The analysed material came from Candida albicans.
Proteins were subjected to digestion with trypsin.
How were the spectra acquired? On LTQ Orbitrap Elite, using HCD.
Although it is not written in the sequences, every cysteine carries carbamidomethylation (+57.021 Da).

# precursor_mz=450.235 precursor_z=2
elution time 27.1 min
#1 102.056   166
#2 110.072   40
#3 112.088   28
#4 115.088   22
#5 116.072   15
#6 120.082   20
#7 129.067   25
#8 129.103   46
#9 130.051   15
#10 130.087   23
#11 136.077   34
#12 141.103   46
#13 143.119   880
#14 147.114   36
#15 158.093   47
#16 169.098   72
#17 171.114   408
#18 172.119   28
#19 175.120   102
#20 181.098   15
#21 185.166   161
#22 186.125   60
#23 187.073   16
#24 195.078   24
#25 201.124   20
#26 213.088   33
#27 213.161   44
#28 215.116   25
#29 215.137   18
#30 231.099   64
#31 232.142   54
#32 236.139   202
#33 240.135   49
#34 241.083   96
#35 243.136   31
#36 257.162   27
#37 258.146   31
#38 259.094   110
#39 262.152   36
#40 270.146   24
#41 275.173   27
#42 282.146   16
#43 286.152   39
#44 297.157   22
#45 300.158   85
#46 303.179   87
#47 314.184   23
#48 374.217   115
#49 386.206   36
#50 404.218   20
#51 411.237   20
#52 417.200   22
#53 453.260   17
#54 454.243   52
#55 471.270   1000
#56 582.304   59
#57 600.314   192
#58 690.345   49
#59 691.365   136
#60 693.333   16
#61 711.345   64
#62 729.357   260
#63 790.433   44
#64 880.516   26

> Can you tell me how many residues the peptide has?
9 residues.

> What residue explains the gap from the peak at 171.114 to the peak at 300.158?
Spacing 129.044 -> glutamate (E), residue mass 129.043.

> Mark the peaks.
y_1 at 175.120, y_2 at 232.142, y_3 at 303.179, y_4 at 374.217, y_5 at 471.270, y_5^2 at 236.139, y_6 at 600.314, y_7 at 729.357, b_2 at 171.114, b_3 at 300.158, y_1-NH3 at 158.093, y_2-NH3 at 215.116, y_3-NH3 at 286.152, y_5-NH3 at 454.243, y_6-H2O at 582.304, y_7-H2O at 711.345, b_3-H2O at 282.146, a_2 at 143.119, internal AG at 129.067, internal PA-CO at 141.103, internal PA at 169.098, internal EE-CO at 231.099, internal PAA at 240.135, internal EE-H2O at 241.083, internal LE at 243.136, internal EE at 259.094, internal PAAG at 297.157, imm(E) at 102.056, imm(R-NH3) at 112.088, b_2 13C at 172.119

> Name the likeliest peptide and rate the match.
* GLEEPAAGR [secure, 99%]

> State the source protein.
Ccc1p (CCC1, Q59SS1), residues 213 to 221.